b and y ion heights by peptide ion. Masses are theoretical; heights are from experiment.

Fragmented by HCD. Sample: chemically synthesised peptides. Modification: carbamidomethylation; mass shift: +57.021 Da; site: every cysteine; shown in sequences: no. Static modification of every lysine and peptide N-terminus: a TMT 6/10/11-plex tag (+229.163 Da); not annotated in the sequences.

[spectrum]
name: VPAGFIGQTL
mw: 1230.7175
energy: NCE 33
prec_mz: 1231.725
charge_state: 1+
Peak m/z, relative abundance, Ion
329.239, 100, b1
701.418, 40, b5
903.493, 32, y9
814.502, 21, b6
497.328, 16, b3
554.350, 16, b4
999.582, 12, b8
871.524, 9, b7
426.291, 6, b2
1100.630, 5, b9
531.314, 4, y5
233.150, 2, y2
361.208, 2, y3
418.230, 2, y4
735.404, 1, y7

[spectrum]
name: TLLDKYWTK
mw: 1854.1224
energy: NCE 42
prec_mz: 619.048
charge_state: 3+
Peak m/z, relative abundance, Ion
672.413, 100, b4
592.366, 87, y5²⁺
331.218, 76, b1
477.323, 71, y2
376.276, 65, y1
663.403, 54, y3
444.302, 51, b2
826.466, 38, y4
596.871, 29, b6²⁺
557.386, 27, b3
515.339, 26, b5²⁺
706.421, 18, y7²⁺
762.963, 16, y8²⁺
689.910, 15, b7²⁺
649.879, 11, y6²⁺
740.434, 9, b8²⁺
1298.751, 4, y6

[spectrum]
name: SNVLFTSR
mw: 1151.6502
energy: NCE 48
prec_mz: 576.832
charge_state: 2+
Peak m/z, relative abundance, Ion
530.314, 100, b3
431.245, 92, b2
175.119, 62, y1
643.398, 42, b4
317.202, 22, b1
262.151, 14, y2
510.267, 10, y4
363.199, 8, y3
623.351, 7, y5
790.466, 5, b5
722.420, 3, y6
836.462, 3, y7

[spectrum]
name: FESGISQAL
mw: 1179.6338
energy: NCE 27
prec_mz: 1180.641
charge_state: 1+
Peak m/z, relative abundance, Ion
763.419, 100, b5
1049.547, 82, b8
978.509, 75, b7
850.451, 48, b6
506.281, 45, b2
650.335, 34, b4
593.313, 26, b3
377.239, 21, b1
804.410, 3, y8
418.230, 2, y4
675.367, 2, y7

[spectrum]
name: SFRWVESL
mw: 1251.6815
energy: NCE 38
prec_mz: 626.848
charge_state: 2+
Peak m/z, relative abundance, Ion
789.425, 100, y6
517.785, 88, b6²⁺
219.134, 62, y2
132.102, 42, y1
561.301, 38, b7²⁺
453.263, 22, b5²⁺
317.202, 19, b1
403.729, 16, b4²⁺
395.216, 15, y6²⁺
464.271, 14, b2
620.372, 14, b3
936.494, 12, y7
1034.562, 6, b6
905.519, 5, b5
348.177, 4, y3

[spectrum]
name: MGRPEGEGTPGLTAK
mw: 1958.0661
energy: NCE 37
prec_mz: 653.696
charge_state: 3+
Peak m/z, relative abundance, Ion
548.361, 100, y3
815.519, 81, y6
447.313, 66, y2
376.276, 55, y1
649.822, 49, b11²⁺
718.466, 49, y5
572.785, 36, b9²⁺
408.263, 31, y6²⁺
493.750, 30, b7²⁺
400.718, 28, b5²⁺
706.364, 25, b12²⁺
661.445, 24, y4
1144.562, 22, b9
756.888, 19, b13²⁺
522.261, 18, b8²⁺
287.670, 13, b3²⁺
574.333, 12, b3
800.429, 12, b5
361.211, 10, b1
792.406, 10, b14²⁺
973.588, 10, y8
799.939, 9, y14²⁺
986.493, 7, b7
1043.514, 7, b8
1159.652, 7, y10
1298.636, 7, b11
621.311, 6, b10²⁺
693.377, 6, y12²⁺
1385.747, 6, y12
418.232, 4, b2
429.229, 4, b6²⁺
1411.720, 4, b12
857.450, 3, b6
916.567, 3, y7
1512.768, 3, b13
1583.805, 3, b14
274.684, 1, y3²⁺

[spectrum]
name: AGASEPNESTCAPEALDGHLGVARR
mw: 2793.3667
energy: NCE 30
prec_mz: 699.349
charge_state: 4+
Peak m/z, relative abundance, Ion
645.341, 100, b5
433.259, 56, y8²⁺
695.881, 42, y13²⁺
516.298, 33, b4
429.266, 27, b3
175.119, 23, y1
582.833, 17, y11²⁺
647.355, 12, y12²⁺
358.229, 8, b2
301.207, 7, b1
558.347, 5, y5
490.773, 4, y9²⁺
402.257, 3, y3
464.257, 3, y13³⁺
547.315, 3, y10²⁺
671.431, 3, y6
404.749, 2, y7²⁺
336.219, 1, y6²⁺

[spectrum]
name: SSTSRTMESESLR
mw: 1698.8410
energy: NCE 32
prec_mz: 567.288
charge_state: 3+
Peak m/z, relative abundance, Ion
175.119, 100, y1
706.830, 100, b11²⁺
663.314, 86, b10²⁺
591.310, 71, y5
763.372, 71, b12²⁺
374.711, 57, b5²⁺
375.235, 57, y3
555.277, 57, b8²⁺
720.352, 43, y6
592.314, 29, b4
851.393, 29, y7
952.440, 29, y8
505.282, 14, b3
692.330, 14, y12²⁺

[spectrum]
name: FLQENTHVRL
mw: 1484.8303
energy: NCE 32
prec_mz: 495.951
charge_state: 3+
Peak m/z, relative abundance, Ion
524.330, 100, y4
618.381, 87, b3
387.271, 76, y3
377.239, 71, b1
625.378, 54, y5
747.424, 54, b4
739.421, 47, y6
262.669, 46, y4²⁺
313.193, 33, y5²⁺
288.203, 27, y2
861.467, 26, b5
868.464, 26, y7
370.214, 15, y6²⁺
962.514, 13, b6
550.290, 9, b7²⁺
434.735, 5, y7²⁺
555.307, 4, y9²⁺
996.522, 4, y8
132.102, 2, y1
498.765, 2, y8²⁺
599.825, 2, b8²⁺
1109.606, 2, y9
677.875, 1, b9²⁺